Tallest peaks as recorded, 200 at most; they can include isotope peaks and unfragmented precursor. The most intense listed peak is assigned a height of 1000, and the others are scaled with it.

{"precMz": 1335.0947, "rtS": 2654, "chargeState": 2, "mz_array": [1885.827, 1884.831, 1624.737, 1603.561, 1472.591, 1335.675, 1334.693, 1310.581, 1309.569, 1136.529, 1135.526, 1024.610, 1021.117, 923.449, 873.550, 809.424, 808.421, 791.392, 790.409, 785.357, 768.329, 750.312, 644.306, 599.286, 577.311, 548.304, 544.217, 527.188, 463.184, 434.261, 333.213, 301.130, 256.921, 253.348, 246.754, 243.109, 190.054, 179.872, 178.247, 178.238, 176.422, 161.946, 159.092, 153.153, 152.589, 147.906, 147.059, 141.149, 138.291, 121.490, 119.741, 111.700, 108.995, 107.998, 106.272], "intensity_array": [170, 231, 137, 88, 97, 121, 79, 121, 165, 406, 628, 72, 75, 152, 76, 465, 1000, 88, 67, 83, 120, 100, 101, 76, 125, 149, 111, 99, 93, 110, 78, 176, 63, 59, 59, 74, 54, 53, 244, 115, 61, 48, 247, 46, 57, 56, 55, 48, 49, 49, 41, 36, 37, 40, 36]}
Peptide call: AVWNQDAPYSDLC(pam)PDDPYNTSVK - 0.40
Matched peaks: 808.421 [y7], 1135.526 [y10], 809.424 [y7 isotope], 1136.529 [y10 isotope], 159.092 [imm W], 1884.831 [y16], 301.130 [int(WN)], 1885.827 [y16 isotope], 1309.569 [y11], 923.449 [y8], 548.304 [y5], 1310.581 [y11 isotope], 768.329 [b7-NH3], 544.217 [int(WNQD)], 434.261 [y4], 750.312 [int(PYSDLC(pam))], 463.184 [int(PYSD)], 791.392 [y7-NH3], 785.357 [b7], 333.213 [y3], 243.109 [int(NQ)], 790.409 [y7-H2O]

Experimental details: The sample was sourced from Prevotella intermedia ATCC 25611 = DSM 20706. Recorded for this sample: strain: ATCC 25611. Cleavage enzyme: trypsin. The spectra come from Orbitrap Fusion Lumos, and fragmentation was by HCD.